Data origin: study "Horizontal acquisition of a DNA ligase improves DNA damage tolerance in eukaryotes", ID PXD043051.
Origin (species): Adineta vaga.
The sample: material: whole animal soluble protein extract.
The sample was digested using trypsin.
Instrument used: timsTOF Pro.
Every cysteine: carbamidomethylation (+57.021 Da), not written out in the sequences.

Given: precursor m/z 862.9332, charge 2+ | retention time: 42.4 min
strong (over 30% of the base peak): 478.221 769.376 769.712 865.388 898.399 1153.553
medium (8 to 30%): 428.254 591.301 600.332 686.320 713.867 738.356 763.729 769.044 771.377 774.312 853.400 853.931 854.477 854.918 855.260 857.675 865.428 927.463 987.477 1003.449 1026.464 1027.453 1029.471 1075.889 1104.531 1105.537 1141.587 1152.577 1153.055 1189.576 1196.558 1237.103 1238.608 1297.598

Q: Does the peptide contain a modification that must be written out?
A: No, there is none to report.

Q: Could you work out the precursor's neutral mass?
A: That works out to 1723.852 Da: (m/z − 1.00728) × 2.

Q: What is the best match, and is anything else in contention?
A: KVAETAVQCFITDDK (0.99)

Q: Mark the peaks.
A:
478.221,y4
898.399,y7
1026.464,y8
1196.558,y10
600.332,b6
428.254,b4
591.301,y5
853.931,parent-H2O++
1297.598,y11
738.356,y6
987.477,b9

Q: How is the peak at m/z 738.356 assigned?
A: Ion y6 is the peak at m/z 738.356: the last 6 residues (FITDDK), charge 1+.

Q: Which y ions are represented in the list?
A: y4, y5, y6, y7, y8, y10 and y11.